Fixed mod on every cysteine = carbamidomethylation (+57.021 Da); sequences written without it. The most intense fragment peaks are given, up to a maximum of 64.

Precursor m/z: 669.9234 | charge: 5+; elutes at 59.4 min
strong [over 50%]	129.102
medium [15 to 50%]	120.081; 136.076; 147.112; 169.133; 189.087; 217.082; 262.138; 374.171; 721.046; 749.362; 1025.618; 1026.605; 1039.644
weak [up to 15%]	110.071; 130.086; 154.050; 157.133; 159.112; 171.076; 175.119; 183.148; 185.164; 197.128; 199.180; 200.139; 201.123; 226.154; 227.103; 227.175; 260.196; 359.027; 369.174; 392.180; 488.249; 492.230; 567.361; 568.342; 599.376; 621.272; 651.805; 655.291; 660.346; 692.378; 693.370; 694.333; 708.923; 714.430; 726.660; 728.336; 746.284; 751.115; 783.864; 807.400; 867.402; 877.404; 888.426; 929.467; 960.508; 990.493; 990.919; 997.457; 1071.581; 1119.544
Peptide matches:
1) SEEPLKEDIKPVHEESEYSELQKETEDK - strong
PTMs: none
Molecular formula: C143H225N35O57
Theoretical neutral mass: 3344.5784 Da
Precursor mass error: +0.7 ppm
Share of listed intensity explained: 42%
Backbone bonds with an ion: 10 of 27
From protein: Hypoxia up-regulated protein 1 (LOC551763, A0A7M7R7W3)
Measured neutral mass: 3344.581 Da
Residues whose order the peaks leave open: S1-E2, E3-V12, H13-S19, T25-E26
Fragment annotation:
147.112	y(1)
262.138	y(2)
492.230	y(4)
621.272	y(5)
749.362	y(6)
877.404	y(7)
990.493	y(8)
1119.544	y(9)
990.919	y(16)^2
217.082	b(2)
129.102	y(1)-H2O
130.086	y(1)-NH3
807.400	b(14)-H2O^2
189.087	a(2)
110.071	imm. H
136.076	imm. Y

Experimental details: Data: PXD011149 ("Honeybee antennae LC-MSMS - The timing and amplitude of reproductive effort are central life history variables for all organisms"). Species of origin: Apis mellifera. Digestion: trypsin. The experiment used Q Exactive as its mass spectrometer.